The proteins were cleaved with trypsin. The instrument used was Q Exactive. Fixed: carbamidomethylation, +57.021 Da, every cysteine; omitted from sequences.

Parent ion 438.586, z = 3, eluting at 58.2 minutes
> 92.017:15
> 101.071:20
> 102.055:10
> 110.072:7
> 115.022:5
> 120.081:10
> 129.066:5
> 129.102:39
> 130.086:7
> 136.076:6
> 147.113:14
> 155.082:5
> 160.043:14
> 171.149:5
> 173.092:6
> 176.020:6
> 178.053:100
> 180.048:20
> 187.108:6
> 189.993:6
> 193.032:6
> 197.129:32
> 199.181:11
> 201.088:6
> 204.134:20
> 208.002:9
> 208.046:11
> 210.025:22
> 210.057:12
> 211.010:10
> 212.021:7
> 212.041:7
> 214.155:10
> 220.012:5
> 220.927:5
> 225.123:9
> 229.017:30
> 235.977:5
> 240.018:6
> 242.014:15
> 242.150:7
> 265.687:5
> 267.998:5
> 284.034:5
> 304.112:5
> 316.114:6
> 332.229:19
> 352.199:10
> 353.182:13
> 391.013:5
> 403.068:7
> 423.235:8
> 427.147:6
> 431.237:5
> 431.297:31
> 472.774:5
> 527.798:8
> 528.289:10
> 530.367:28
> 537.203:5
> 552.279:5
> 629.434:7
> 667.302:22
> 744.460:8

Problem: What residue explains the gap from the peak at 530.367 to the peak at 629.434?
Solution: Measured gap 99.067 versus residue mass 99.068: a match to valine (V).

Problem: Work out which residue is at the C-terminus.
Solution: K, lysine.

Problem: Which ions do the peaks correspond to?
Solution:
* 147.11 = y(1) +K
* 204.13 = y(2) +G
* 332.23 = y(3) +K
* 431.30 = y(4) +V
* 530.37 = y(5) +V
* 265.69 = y(5)^2
* 629.43 = y(6) +V
* 744.46 = y(7) +D
* 472.77 = y(9)^2 +AE
* 242.15 = b(2) +QL
* 129.10 = y(1)-H2O
* 130.09 = y(1)-NH3
* 187.11 = y(2)-NH3
* 527.80 = y(10)-H2O^2
* 528.29 = y(10)-NH3^2
* 225.12 = b(2)-NH3
* 352.20 = b(3)-H2O
* 353.18 = b(3)-NH3
* 423.24 = b(4)-H2O
* 552.28 = b(5)-H2O
* 667.30 = b(6)-H2O
* 101.07 = a(1)
* 214.16 = a(2)
* 316.11 = internal AED
* 102.06 = E immonium

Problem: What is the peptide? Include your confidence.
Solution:
1. QLQAEDVVVKGK, secure

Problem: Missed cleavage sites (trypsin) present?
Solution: Missed after K10; count 1.

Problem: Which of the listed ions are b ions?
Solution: b2.